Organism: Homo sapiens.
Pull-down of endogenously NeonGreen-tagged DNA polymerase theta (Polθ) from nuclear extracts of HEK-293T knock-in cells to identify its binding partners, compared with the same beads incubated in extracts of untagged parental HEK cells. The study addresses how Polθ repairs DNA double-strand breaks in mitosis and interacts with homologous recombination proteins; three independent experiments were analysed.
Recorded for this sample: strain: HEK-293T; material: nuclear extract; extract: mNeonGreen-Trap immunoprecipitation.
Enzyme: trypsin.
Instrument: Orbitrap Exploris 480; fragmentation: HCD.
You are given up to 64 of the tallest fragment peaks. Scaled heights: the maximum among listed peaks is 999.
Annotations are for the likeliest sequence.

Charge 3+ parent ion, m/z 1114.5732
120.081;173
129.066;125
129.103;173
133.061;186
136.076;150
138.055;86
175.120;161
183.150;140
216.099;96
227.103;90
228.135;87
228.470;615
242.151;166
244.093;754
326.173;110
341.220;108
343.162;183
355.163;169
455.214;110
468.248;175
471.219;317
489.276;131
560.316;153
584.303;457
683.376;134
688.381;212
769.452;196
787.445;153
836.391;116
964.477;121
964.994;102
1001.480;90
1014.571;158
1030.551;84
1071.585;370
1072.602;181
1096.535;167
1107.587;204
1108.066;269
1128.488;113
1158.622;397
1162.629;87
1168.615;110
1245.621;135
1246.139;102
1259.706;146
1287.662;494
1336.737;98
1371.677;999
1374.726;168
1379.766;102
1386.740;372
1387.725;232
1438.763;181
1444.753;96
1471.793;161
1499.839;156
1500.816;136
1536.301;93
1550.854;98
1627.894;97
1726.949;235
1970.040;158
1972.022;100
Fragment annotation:
m/z 129.103: y1-18
m/z 964.477: y19^2+
m/z 1108.066: y22^2+
m/z 1162.629: y11
m/z 1245.621: y25^2+
m/z 1259.706: y12
m/z 1374.726: y13
m/z 1471.793: y14
Suggested sequence: SAIPEQIISSTLSSPSSNAPDPCAKETVLSALK, 60%
Precursor neutral mass: 3340.698 Da